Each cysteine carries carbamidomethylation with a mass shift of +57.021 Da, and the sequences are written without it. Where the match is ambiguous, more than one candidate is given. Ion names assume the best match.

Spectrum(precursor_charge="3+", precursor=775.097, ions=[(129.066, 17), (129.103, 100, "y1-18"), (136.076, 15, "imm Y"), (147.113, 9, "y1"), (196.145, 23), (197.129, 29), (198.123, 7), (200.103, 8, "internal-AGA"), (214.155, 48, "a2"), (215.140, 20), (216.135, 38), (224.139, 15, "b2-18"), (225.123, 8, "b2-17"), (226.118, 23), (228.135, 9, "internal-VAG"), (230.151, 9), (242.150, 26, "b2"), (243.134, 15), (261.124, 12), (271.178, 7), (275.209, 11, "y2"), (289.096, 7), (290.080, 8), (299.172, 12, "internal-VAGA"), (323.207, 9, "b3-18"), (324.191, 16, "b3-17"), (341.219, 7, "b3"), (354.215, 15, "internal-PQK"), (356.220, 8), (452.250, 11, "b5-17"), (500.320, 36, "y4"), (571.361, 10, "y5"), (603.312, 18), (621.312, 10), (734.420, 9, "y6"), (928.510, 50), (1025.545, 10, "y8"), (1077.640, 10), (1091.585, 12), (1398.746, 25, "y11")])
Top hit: QIVAGAVGTKPYIYQYAPQKK - 90%
Modified residues: none; Chemical formula: C109H171N27O29; Explained intensity: 56%; Bonds covered: 9 of 20; Protein match: Ceramide-binding protein svf-1 (svf-1, Q7RX39)

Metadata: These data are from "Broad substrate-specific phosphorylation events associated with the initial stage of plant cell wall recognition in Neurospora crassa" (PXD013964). Source species: Neurospora crassa. Conditions of this sample: strain: FGSC 2489; genotype: wild type; medium: Vogel's salts, pre-grown on 2% sucrose; treatment: D-galacturonic acid + L-rhamnose; dose: 1 mM each; time: 2 minute. The protease used was trypsin. Analysis was carried out on Q Exactive.